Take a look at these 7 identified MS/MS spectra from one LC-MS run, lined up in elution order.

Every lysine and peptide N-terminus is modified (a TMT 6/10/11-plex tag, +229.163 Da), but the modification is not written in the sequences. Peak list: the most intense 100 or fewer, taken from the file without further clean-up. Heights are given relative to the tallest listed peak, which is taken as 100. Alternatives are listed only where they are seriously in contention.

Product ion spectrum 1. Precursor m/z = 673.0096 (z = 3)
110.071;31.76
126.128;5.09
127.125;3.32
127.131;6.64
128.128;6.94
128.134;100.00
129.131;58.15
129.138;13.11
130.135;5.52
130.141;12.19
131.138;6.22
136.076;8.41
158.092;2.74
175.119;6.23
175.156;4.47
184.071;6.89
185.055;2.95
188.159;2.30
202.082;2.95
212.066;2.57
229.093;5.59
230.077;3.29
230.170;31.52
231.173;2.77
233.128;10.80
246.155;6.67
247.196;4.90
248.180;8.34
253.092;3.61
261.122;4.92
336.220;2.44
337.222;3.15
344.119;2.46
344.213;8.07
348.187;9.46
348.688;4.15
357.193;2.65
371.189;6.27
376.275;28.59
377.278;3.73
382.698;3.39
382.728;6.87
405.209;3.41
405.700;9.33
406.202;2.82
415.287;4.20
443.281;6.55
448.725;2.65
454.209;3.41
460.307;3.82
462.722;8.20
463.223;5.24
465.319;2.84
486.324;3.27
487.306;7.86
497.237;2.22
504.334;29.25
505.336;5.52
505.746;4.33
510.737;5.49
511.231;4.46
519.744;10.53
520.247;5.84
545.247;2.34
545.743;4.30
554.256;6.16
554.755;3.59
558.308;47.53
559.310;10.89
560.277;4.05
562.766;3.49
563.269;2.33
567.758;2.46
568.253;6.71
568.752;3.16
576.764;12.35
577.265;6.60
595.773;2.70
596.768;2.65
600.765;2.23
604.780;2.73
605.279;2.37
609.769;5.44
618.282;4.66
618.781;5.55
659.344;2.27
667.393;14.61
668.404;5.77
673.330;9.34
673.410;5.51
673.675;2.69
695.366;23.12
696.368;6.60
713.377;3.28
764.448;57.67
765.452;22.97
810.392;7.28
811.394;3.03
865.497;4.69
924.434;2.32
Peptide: NVDHN[Deamidated]NNNTPYQK
Posterior probability: 0.98
Alternatives: n/a
Modified residues: deamidation on N5
Precursor error: +0.2 ppm
Measured neutral mass: 2016.007 Da
What each peak is: [(128.13, "reporter ion"), (129.13, "reporter ion"), (764.45, "y4"), (558.31, "b3"), (110.07, "immonium H"), (230.17, "intact tag"), (504.33, "y2"), (376.28, "y1"), (695.37, "b4"), (765.45, "y4 13C"), (667.39, "y3"), (129.14, "reporter ion"), (576.76, "b8++"), (130.14, "reporter ion"), (559.31, "b3 13C"), (233.13, "internal PY-CO"), (519.74, "b7++"), (348.19, "b4++"), (405.70, "b5++"), (136.08, "immonium Y"), (462.72, "b6++"), (344.21, "b1"), (487.31, "y2-NH3"), (810.39, "b5"), (128.13, "reporter ion"), (382.73, "y4++"), (568.25, "b8-NH3++"), (127.13, "reporter ion"), (696.37, "b4 13C"), (577.27, "b8++ 13C"), (443.28, "b2"), (131.14, "reporter ion"), (520.25, "b7++ 13C"), (229.09, "internal NN"), (618.78, "b9-NH3++"), (130.14, "reporter ion"), (505.34, "y2 13C"), (510.74, "b7-H2O++"), (463.22, "b6++ 13C"), (126.13, "reporter ion"), (261.12, "internal PY"), (865.50, "y5"), (618.28, "b9-H2O++"), (511.23, "b7-NH3++"), (415.29, "a2"), (348.69, "b4++ 13C"), (377.28, "y1 13C"), (253.09, "internal DH"), (454.21, "b6-NH3++"), (127.13, "reporter ion"), (230.08, "internal N[Deamidated]N"), (486.32, "y2-H2O"), (568.75, "b8-NH3++ 13C"), (811.39, "b5 13C"), (202.08, "internal N[Deamidated]N-CO"), (406.20, "b5++ 13C"), (231.17, "intact tag 13C"), (344.12, "internal N[Deamidated]NN"), (567.76, "b8-H2O++"), (924.43, "b6")]

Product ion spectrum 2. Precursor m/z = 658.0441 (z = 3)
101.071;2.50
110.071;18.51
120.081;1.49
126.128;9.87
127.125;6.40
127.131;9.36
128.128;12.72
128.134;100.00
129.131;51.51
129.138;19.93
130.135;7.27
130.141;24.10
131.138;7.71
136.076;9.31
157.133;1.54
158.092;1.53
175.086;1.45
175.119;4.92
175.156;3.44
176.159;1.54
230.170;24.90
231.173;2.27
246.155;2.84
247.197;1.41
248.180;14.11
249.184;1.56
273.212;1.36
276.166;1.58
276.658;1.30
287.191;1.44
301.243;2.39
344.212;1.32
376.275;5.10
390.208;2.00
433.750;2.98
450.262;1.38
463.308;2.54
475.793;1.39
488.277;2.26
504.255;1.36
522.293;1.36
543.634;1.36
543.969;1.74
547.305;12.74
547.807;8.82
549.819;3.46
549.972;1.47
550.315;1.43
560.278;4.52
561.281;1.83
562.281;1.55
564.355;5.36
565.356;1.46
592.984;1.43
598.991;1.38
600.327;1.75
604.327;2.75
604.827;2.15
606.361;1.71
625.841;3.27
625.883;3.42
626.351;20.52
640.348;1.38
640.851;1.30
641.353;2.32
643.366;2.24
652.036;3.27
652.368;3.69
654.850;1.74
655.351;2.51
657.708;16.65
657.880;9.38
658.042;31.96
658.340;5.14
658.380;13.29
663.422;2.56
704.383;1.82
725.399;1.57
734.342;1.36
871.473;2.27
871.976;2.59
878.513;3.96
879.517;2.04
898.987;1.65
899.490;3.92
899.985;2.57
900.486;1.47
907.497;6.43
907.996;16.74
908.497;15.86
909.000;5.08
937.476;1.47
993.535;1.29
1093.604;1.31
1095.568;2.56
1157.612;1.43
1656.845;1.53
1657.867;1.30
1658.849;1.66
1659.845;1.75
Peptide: GGNKYDNTVTSK with an M+1 precursor
Posterior probability: 0.99
Alternatives: n/a
Modified residues: only the fixed ones
Measured neutral mass: 1971.110 Da (M+1 peak)
What each peak is: [(128.13, "reporter ion"), (129.13, "reporter ion"), (658.04, "prec+++ 13C"), (230.17, "intact tag"), (130.14, "reporter ion"), (129.14, "reporter ion"), (657.71, "prec+++"), (658.38, "prec+++ 13C2"), (547.31, "b6++"), (128.13, "reporter ion"), (126.13, "reporter ion"), (127.13, "reporter ion"), (136.08, "immonium Y"), (547.81, "b6++ 13C"), (131.14, "reporter ion"), (130.14, "reporter ion"), (127.13, "reporter ion"), (564.36, "y3"), (376.28, "y1"), (878.51, "y6"), (652.37, "prec-NH3+++ 13C"), (652.04, "prec-NH3+++"), (604.33, "b7++"), (663.42, "y4"), (463.31, "y2"), (655.35, "b8++ 13C"), (231.17, "intact tag 13C"), (604.83, "b7++ 13C"), (879.52, "y6 13C"), (704.38, "b9++"), (654.85, "b8++"), (565.36, "y3 13C"), (287.19, "b1"), (344.21, "b2"), (1093.60, "b6"), (993.54, "y7")]

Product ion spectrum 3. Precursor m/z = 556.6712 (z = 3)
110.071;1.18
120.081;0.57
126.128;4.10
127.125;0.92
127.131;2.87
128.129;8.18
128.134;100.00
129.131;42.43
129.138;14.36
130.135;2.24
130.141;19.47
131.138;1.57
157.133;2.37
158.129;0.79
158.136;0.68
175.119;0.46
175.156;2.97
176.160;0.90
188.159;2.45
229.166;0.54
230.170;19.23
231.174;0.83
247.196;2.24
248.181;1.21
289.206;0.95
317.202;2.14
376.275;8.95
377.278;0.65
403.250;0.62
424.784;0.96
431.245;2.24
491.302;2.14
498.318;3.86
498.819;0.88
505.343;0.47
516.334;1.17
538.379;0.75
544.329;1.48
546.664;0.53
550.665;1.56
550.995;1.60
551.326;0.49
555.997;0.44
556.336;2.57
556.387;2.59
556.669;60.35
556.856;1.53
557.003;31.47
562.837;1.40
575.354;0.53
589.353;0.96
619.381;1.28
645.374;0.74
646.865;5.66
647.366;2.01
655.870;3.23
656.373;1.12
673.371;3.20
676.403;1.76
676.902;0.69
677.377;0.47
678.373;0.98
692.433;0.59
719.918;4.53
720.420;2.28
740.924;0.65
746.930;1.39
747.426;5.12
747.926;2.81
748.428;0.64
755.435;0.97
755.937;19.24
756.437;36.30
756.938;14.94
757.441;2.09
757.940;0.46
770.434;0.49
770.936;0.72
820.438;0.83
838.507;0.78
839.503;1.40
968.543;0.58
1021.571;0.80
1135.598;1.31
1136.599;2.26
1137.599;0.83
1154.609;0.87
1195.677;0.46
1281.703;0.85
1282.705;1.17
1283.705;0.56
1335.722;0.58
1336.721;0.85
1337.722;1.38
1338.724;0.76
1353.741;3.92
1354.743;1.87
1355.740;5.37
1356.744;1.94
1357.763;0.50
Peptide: SNLEFKDK
Posterior probability: 0.99
Alternatives: n/a
Modified residues: only the fixed ones
Precursor error: +3.3 ppm
Measured neutral mass: 1666.992 Da
Specificity: one end was not made by the enzyme
What each peak is: [(128.13, "reporter ion"), (556.67, "prec+++"), (129.13, "reporter ion"), (557.00, "prec+++ 13C"), (130.14, "reporter ion"), (230.17, "intact tag"), (129.14, "reporter ion"), (376.28, "y1"), (128.13, "reporter ion"), (646.87, "b7++"), (126.13, "reporter ion"), (498.32, "y4++"), (673.37, "b4"), (127.13, "reporter ion"), (130.14, "reporter ion"), (431.25, "b2"), (317.20, "b1"), (491.30, "y2"), (647.37, "b7++ 13C"), (676.40, "y7++"), (551.00, "prec-H2O+++ 13C"), (131.14, "reporter ion"), (550.67, "prec-H2O+++"), (544.33, "b3"), (562.84, "y5++"), (619.38, "y6++"), (516.33, "a3"), (424.78, "y3++"), (589.35, "b6++"), (289.21, "a1"), (127.13, "reporter ion"), (498.82, "y4++ 13C"), (820.44, "b5"), (231.17, "intact tag 13C"), (645.37, "a4"), (676.90, "y7++ 13C"), (377.28, "y1 13C"), (403.25, "a2"), (120.08, "immonium F"), (551.33, "prec-H2O+++ 13C2")]

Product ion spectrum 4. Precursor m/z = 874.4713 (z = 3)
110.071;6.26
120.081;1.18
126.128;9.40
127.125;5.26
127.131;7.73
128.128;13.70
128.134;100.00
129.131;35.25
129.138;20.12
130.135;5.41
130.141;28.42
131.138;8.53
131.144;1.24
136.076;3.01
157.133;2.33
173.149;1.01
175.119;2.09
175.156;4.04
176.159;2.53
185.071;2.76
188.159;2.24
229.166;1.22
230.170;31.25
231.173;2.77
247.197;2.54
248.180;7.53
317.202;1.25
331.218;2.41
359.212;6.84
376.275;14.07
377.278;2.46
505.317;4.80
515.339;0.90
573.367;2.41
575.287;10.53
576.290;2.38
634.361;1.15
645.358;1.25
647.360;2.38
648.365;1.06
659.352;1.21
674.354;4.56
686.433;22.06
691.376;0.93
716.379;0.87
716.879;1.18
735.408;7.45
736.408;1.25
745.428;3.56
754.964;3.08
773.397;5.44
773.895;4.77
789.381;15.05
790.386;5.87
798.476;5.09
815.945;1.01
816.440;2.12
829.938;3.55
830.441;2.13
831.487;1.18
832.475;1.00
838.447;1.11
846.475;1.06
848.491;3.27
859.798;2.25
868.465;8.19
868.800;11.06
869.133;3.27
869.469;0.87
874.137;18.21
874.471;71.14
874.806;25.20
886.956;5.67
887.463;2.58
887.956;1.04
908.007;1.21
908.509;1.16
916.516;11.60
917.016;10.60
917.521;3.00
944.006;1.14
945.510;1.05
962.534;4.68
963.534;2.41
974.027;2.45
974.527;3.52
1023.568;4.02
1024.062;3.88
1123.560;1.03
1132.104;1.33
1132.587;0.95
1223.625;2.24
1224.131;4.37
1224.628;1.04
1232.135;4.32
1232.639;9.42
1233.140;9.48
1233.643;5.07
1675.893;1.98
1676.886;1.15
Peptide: ETDVN[Deamidated]GNKNNINITEEK with an M+1 precursor
Posterior probability: 0.90
Alternatives: n/a
Modified residues: deamidation on N5
Measured neutral mass: 2620.392 Da (M+1 peak)
What each peak is: [(128.13, "reporter ion"), (874.47, "prec+++ 13C"), (129.13, "reporter ion"), (230.17, "intact tag"), (130.14, "reporter ion"), (874.81, "prec+++ 13C2"), (129.14, "reporter ion"), (874.14, "prec+++"), (789.38, "b5"), (376.28, "y1"), (128.13, "reporter ion"), (916.52, "y12++"), (868.80, "prec-NH3+++ 13C"), (917.02, "y12++ 13C"), (575.29, "b3"), (126.13, "reporter ion"), (131.14, "reporter ion"), (868.47, "prec-NH3+++"), (127.13, "reporter ion"), (735.41, "y4"), (359.21, "b1"), (790.39, "b5 13C"), (886.96, "b12++"), (773.40, "b10++"), (130.14, "reporter ion"), (127.13, "reporter ion"), (505.32, "y2"), (773.90, "b10++ 13C"), (962.53, "y6"), (674.35, "b4"), (1023.57, "y14++"), (1024.06, "y14++ 13C"), (829.94, "b11++"), (974.53, "y13++ 13C"), (869.13, "prec-NH3+++ 13C2"), (848.49, "y5"), (917.52, "y12++ 13C2"), (231.17, "intact tag 13C"), (887.46, "b12++ 13C"), (377.28, "y1 13C"), (974.03, "y13++"), (963.53, "y6 13C"), (331.22, "a1"), (576.29, "b3 13C"), (830.44, "b11++ 13C"), (736.41, "y4 13C"), (131.14, "reporter ion"), (659.35, "b8++"), (908.01, "y12-NH3++"), (716.88, "b9++ 13C"), (908.51, "y12-NH3++ 13C"), (634.36, "y3"), (945.51, "y6-NH3"), (869.47, "prec-NH3+++ 13C3"), (716.38, "b9++")]

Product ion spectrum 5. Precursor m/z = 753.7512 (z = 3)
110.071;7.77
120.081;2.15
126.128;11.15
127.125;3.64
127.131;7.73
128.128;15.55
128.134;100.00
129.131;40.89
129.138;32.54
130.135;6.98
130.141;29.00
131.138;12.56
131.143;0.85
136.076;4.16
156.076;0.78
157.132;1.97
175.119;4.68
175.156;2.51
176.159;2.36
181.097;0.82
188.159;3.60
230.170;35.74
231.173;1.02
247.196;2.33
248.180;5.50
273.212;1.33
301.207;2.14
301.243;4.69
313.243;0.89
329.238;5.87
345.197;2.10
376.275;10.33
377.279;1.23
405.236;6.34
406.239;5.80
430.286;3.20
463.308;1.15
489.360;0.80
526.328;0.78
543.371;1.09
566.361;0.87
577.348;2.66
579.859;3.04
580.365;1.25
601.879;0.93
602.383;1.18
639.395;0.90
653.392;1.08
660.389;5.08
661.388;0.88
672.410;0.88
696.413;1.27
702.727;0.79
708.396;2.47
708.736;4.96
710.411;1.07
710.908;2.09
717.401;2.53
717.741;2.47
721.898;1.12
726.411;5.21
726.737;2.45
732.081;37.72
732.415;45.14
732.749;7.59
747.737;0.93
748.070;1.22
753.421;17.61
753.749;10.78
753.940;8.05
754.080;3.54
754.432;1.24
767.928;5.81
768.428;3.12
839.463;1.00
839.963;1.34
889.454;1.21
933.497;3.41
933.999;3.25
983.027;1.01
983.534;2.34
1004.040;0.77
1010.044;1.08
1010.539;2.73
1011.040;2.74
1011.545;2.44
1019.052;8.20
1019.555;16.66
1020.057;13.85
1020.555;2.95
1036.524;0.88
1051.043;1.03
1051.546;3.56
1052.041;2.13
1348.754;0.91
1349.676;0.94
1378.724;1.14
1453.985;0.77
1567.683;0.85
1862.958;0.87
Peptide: VTIEKEFNDM[Oxidation]NSK with an M+1 precursor
Posterior probability: 0.99
Alternatives: n/a
Modified residues: oxidation on M10
Measured neutral mass: 2258.232 Da (M+1 peak)
What each peak is: [(128.13, "reporter ion"), (732.42, "prec-CH4SO+++ 13C"), (129.13, "reporter ion"), (732.08, "prec-CH4SO+++"), (230.17, "intact tag"), (129.14, "reporter ion"), (130.14, "reporter ion"), (128.13, "reporter ion"), (131.14, "reporter ion"), (126.13, "reporter ion"), (376.28, "y1"), (127.13, "reporter ion"), (732.75, "prec-CH4SO+++ 13C2"), (130.14, "reporter ion"), (329.24, "b1"), (767.93, "b9++"), (660.39, "y4-CH4SO"), (301.24, "a1"), (127.13, "reporter ion"), (430.29, "b2"), (768.43, "b9++ 13C"), (579.86, "b6++"), (577.35, "y3"), (120.08, "immonium F"), (710.91, "b8++ 13C"), (580.37, "b6++ 13C"), (377.28, "y1 13C"), (748.07, "prec-NH3+++ 13C"), (889.45, "b11-H2O++"), (463.31, "y2"), (543.37, "b3"), (653.39, "b7++"), (710.41, "b8++"), (231.17, "intact tag 13C"), (747.74, "prec-NH3+++"), (1036.52, "y7-CH4SO"), (672.41, "b4"), (661.39, "y4-CH4SO 13C"), (131.14, "reporter ion")]

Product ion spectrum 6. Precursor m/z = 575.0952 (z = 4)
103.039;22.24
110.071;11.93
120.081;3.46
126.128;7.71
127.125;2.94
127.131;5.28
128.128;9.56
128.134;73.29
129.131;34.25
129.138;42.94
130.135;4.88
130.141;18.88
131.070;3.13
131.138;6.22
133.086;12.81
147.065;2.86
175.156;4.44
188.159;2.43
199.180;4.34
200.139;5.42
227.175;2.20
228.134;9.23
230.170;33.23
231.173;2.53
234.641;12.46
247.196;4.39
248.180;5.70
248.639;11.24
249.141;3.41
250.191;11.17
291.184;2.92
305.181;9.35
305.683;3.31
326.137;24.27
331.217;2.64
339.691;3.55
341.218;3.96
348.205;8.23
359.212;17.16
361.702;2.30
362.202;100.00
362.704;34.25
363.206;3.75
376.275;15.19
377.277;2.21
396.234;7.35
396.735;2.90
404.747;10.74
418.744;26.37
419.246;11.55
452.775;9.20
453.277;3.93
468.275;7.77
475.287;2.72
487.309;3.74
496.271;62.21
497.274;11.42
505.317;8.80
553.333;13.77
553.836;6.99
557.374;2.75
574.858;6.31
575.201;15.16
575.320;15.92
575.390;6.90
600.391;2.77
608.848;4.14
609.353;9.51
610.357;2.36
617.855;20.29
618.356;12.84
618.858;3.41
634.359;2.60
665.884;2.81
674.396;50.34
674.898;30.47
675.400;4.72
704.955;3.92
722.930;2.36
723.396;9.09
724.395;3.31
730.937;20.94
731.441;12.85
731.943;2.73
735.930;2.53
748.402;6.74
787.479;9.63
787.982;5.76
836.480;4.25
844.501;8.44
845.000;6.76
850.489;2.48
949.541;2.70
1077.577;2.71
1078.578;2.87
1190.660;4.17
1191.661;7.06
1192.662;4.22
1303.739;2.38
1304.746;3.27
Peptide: EHINLLLEKNEEK with an M+1 precursor
Posterior probability: 0.99
Alternatives: n/a
Modified residues: only the fixed ones
Measured neutral mass: 2296.352 Da (M+1 peak)
What each peak is: [(362.20, "b4++"), (128.13, "reporter ion"), (496.27, "b2"), (674.40, "y7++"), (129.14, "reporter ion"), (129.13, "reporter ion"), (362.70, "b4++ 13C"), (230.17, "intact tag"), (674.90, "y7++ 13C"), (418.74, "b5++"), (730.94, "y8++"), (617.86, "y6++"), (130.14, "reporter ion"), (359.21, "b1"), (376.28, "y1"), (553.33, "y5++"), (731.44, "y8++ 13C"), (618.36, "y6++ 13C"), (110.07, "immonium H"), (419.25, "b5++ 13C"), (497.27, "b2 13C"), (248.64, "b2++"), (787.48, "y9++"), (128.13, "reporter ion"), (609.35, "b3"), (305.18, "b3++"), (228.13, "internal IN"), (723.40, "b4"), (505.32, "y2"), (844.50, "y10++"), (468.28, "a2"), (126.13, "reporter ion"), (553.84, "y5++ 13C"), (845.00, "y10++ 13C"), (748.40, "y4"), (131.14, "reporter ion"), (787.98, "y9++ 13C"), (200.14, "internal IN-CO"), (127.13, "reporter ion"), (130.14, "reporter ion"), (675.40, "y7++ 13C2"), (199.18, "internal LL-CO"), (836.48, "b5"), (608.85, "y6-H2O++"), (341.22, "internal INL"), (363.21, "b4++ 13C2"), (487.31, "y2-H2O"), (618.86, "y6++ 13C2"), (249.14, "b2++ 13C"), (724.40, "b4 13C"), (305.68, "b3++ 13C"), (127.13, "reporter ion"), (665.88, "y7-NH3++"), (600.39, "internal LEK"), (731.94, "y8++ 13C2"), (475.29, "b6++"), (331.22, "a1"), (634.36, "y3"), (231.17, "intact tag 13C"), (610.36, "b3 13C"), (377.28, "y1 13C"), (227.18, "internal LL")]

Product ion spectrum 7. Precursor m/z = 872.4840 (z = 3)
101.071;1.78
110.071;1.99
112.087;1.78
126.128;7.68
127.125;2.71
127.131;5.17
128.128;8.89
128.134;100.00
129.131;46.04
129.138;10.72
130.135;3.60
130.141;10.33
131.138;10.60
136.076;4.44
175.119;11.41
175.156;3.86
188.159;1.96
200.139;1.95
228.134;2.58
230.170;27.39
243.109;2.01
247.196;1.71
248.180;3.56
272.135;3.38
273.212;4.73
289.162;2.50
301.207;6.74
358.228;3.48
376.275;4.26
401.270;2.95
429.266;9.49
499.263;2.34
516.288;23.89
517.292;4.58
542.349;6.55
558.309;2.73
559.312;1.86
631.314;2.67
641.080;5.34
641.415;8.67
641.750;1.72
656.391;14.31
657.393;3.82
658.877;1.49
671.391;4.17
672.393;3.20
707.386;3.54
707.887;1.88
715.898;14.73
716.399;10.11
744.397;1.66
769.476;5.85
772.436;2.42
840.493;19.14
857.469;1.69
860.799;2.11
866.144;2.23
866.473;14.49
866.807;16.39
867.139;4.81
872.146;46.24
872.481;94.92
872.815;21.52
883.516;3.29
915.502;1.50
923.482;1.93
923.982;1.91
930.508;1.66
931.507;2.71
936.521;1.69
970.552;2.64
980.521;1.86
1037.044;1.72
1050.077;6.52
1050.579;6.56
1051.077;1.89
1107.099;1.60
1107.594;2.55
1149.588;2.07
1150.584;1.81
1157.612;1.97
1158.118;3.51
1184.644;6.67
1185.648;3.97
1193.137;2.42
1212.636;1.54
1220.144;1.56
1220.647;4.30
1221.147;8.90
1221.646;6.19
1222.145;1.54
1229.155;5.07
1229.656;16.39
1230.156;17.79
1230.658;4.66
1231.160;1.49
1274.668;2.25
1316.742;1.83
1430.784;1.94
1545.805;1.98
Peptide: AGALNINSVDNTNKLDNINR with an M+1 precursor
Posterior probability: 0.90
Alternatives: n/a
Modified residues: only the fixed ones
Measured neutral mass: 2614.430 Da (M+1 peak)
What each peak is: [(128.13, "reporter ion"), (872.48, "prec+++ 13C"), (872.15, "prec+++"), (129.13, "reporter ion"), (230.17, "intact tag"), (516.29, "y4"), (872.82, "prec+++ 13C2"), (866.81, "prec-H2O+++ 13C2"), (715.90, "y10++"), (866.47, "prec-H2O+++ 13C"), (656.39, "b5"), (175.12, "y1"), (129.14, "reporter ion"), (131.14, "reporter ion"), (130.14, "reporter ion"), (716.40, "y10++ 13C"), (429.27, "b3"), (128.13, "reporter ion"), (126.13, "reporter ion"), (301.21, "b1"), (1184.64, "b10"), (1050.58, "b16++ 13C"), (542.35, "b4"), (1050.08, "b16++"), (769.48, "b6"), (127.13, "reporter ion"), (867.14, "prec-H2O+++ 13C3"), (273.21, "a1"), (517.29, "y4 13C"), (1185.65, "b10 13C"), (657.39, "b5 13C"), (130.14, "reporter ion"), (707.39, "y10-NH3++"), (1158.12, "y19++ 13C"), (358.23, "b2"), (272.14, "y2-NH3"), (883.52, "b7"), (401.27, "a3"), (127.13, "reporter ion"), (631.31, "y5"), (970.55, "b8"), (228.13, "internal LN"), (1107.59, "b17++ 13C"), (289.16, "y2"), (499.26, "y4-NH3"), (866.14, "prec-H2O+++"), (1545.81, "y11"), (1157.61, "y19++"), (200.14, "internal LN-CO"), (1430.78, "y10"), (923.48, "y14++"), (923.98, "y14++ 13C"), (1051.08, "b16++ 13C2"), (707.89, "y10-NH3++ 13C"), (1316.74, "y9"), (112.09, "immonium R-NH3"), (1037.04, "y16++"), (744.40, "y6"), (1107.10, "b17++"), (658.88, "y9++")]

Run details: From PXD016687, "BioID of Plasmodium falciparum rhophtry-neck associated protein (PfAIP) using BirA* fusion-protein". Source species: Plasmodium falciparum. The study characterises the rhoptry protein ARO and its interacting protein AIP in Plasmodium falciparum and their role in red blood cell invasion. Proximity biotinylation (DiQ-BioID) was used: parasites expressing PfAIP-2xFKBP-GFP and a mCherry-FRB-BirA* ligase were split into rapalog-treated and untreated cultures, biotinylated proteins were enriched and compared by TMT labelling. Recorded for this sample: material: schizont-infected erythrocytes; genotype: PfAIP-2xFKBP-GFP with mCherry-FRB-BirA* ligase; extract: streptavidin enrichment of biotinylated proteins; method: TMT labelling, nanoLC-MS/MS Q Exactive Plus, positive DDA; mixed samples: rapalog-treated and untreated. The digest was prepared with trypsin.